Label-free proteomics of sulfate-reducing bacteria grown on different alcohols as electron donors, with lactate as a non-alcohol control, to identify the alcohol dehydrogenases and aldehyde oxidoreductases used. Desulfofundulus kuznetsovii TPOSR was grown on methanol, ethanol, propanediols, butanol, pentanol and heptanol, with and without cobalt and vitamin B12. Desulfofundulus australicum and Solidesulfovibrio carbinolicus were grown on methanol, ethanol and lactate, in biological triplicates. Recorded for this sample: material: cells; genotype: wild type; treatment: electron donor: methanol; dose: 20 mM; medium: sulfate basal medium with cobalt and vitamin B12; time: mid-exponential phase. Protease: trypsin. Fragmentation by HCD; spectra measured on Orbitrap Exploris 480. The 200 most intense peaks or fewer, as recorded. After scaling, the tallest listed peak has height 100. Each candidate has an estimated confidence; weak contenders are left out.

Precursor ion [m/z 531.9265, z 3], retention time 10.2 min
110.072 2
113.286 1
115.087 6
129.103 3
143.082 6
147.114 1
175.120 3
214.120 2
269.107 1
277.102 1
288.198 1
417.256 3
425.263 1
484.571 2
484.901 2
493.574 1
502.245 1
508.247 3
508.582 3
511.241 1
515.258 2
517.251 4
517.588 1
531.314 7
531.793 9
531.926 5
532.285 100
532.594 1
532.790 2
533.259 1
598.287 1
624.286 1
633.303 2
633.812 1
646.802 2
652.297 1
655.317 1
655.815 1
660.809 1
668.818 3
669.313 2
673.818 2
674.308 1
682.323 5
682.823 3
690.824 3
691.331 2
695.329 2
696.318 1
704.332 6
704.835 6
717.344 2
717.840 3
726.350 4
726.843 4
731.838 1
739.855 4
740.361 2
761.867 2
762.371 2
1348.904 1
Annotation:
imm H 110.072
a2 115.087
b2 143.082
y1 175.120
b3 214.120
y3 425.263
y13+++ 484.571
y14+++ 508.247
y14+++ M+1 508.582
precursor+++ 531.926
y11-NH3++ 646.802
y11++ 655.317
y11++ M+1 655.815
y12-NH3++ 682.323
y12-NH3++ M+1 682.823
y12++ 690.824
y12++ M+1 691.331
y13-H2O++ 717.344
y13-NH3++ 717.840
y13++ 726.350
y14++ 761.867
y14++ M+1 762.371
Match: AAAAAETVHAHTHLR with a calcium ion in place of two protons (+37.947 Da); the site is not settled
Posterior probability: 0.90